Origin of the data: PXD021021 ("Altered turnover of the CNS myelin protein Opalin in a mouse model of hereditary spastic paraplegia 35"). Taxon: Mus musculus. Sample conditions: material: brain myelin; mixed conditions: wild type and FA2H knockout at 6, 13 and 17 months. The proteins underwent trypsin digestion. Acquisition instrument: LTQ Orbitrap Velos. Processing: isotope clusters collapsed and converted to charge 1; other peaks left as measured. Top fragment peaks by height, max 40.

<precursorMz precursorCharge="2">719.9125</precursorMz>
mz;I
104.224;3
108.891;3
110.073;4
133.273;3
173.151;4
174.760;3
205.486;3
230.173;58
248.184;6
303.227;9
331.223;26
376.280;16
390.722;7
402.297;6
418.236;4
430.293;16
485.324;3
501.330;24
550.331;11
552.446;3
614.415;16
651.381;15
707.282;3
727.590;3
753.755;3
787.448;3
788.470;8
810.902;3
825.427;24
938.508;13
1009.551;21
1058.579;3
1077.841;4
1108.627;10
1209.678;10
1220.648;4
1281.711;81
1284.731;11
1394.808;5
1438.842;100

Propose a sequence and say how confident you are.
[TMT6plex]-TVALC[Propionamide]TC[Propionamide]K[TMT6plex]
Est. probability: 99%

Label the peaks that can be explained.
m/z 230.173: intact tag
m/z 303.227: a1
m/z 331.223: b1
m/z 376.280: y1
m/z 402.297: a2
m/z 430.293: b2
m/z 501.330: b3
m/z 550.331: y2
m/z 614.415: b4
m/z 651.381: y3
m/z 788.470: b5
m/z 825.427: y4
m/z 938.508: y5
m/z 1009.551: y6
m/z 1108.627: y7
m/z 1438.842: precursor

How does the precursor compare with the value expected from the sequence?
The calculated m/z equals 719.9117; accordingly, the error equals +1.0 ppm.

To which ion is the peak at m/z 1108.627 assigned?
The peak at m/z 1108.627 comes from y7, that is, the last 7 residues (VALCTCK), charge 1+.

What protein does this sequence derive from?
CDGSH iron-sulfur domain-containing protein 3, mitochondrial (Cisd3, B1AR13), residues 104 to 111.

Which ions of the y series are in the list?
y1, y2, y3, y4, y5, y6 and y7.